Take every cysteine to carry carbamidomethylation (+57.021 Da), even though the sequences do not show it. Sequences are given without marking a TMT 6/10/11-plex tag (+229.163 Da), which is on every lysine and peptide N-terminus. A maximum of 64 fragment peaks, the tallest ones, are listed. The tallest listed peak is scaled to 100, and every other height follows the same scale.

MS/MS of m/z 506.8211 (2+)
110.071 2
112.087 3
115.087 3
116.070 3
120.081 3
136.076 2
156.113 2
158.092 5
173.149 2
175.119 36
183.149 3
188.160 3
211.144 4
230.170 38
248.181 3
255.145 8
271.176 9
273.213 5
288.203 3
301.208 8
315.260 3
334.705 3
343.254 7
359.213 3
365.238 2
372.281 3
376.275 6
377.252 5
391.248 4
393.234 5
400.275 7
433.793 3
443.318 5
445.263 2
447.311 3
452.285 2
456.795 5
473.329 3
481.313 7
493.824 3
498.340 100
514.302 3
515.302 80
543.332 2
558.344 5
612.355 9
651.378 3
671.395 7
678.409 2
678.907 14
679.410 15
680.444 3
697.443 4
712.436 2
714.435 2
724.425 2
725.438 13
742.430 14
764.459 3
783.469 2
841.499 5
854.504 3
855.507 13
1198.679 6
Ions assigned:
175.119 → y1 +R
288.203 → y2 +L
498.340 → y4 +PL
712.436 → y6 +VD
301.208 → b1 +A
400.275 → b2 +V
515.302 → b3 +D
612.355 → b4 +P
725.438 → b5 +L
158.092 → y1-NH3
271.176 → y2-NH3
481.313 → y4-NH3
273.213 → a1
372.281 → a2
697.443 → a5
183.149 → internal-PL-CO
211.144 → internal-PL
112.087 → immonium R-NH3
230.170 → cleaved tag
Possible peptides:
1. AVDPLLR (99%)
PTMs: only the fixed ones
Formula: C43[13C]4H82N11[15N]O12
Explained intensity: 63%
Bond coverage: 6 of 6
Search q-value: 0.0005
From protein: Isopentenyl-diphosphate delta-isomerase (fni, Q5N019)
Residues: 238-244
Order taken from the database: none

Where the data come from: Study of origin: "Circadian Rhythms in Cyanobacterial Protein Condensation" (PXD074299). Taxonomy: Synechococcus elongatus PCC 7942 = FACHB-805. Sample details: strain: PCC 7942; time: dusk; extract: insoluble pellet fraction. Proteins were cut into peptides with trypsin. Mass spectrometer Orbitrap Fusion Lumos, fragmentation HCD.